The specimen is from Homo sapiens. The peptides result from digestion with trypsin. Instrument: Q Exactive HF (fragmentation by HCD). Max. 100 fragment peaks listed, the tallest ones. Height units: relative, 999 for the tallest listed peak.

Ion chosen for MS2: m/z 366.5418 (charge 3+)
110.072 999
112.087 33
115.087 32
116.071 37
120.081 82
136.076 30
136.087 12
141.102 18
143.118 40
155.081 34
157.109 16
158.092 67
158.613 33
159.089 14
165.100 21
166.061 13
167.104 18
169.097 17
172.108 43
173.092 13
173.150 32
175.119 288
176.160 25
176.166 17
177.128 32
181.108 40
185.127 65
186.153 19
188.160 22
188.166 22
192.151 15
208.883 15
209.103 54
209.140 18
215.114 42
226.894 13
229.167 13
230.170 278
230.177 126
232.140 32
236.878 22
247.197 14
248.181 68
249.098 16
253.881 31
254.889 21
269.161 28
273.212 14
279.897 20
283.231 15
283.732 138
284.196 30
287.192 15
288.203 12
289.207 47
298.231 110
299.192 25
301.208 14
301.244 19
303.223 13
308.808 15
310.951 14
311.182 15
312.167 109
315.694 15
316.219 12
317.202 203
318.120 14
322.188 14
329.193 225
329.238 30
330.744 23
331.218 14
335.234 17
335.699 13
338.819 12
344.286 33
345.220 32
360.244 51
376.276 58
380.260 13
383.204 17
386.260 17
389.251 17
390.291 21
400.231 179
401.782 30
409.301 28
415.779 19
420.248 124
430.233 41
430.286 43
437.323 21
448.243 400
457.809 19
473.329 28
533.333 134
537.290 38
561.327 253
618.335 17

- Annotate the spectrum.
  175.12 y(1); 232.14 y(2); 329.19 y(3); 165.10 y(3)++; 400.23 y(4); 537.29 y(5); 317.20 b(1); 448.24 b(2); 561.33 b(3); 157.11 y(1)-H2O; 158.09 y(1)-NH3; 215.11 y(2)-NH3; 311.18 y(3)-H2O; 312.17 y(3)-NH3; 383.20 y(4)-NH3; 430.23 b(2)-H2O; 289.21 a(1); 420.25 a(2); 533.33 a(3); 141.10 int AP-CO; 155.08 int PG; 169.10 int AP; 181.11 int HA-CO; 209.10 int HA; 322.19 int LHA; 110.07 imm(H); 112.09 imm(R-NH3); 230.17 tag ion

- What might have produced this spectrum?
  [TMT6plex]-SMLHAPGR (firm)

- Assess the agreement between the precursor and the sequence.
  Calculated m/z: 366.5411; error: +1.9 ppm.

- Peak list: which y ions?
  y1, y2, y3, y4 and y5.

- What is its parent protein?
  E3 UFM1-protein ligase 1 (UFL1, O94874), residues 700 to 707.

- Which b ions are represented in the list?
  b1, b2 and b3.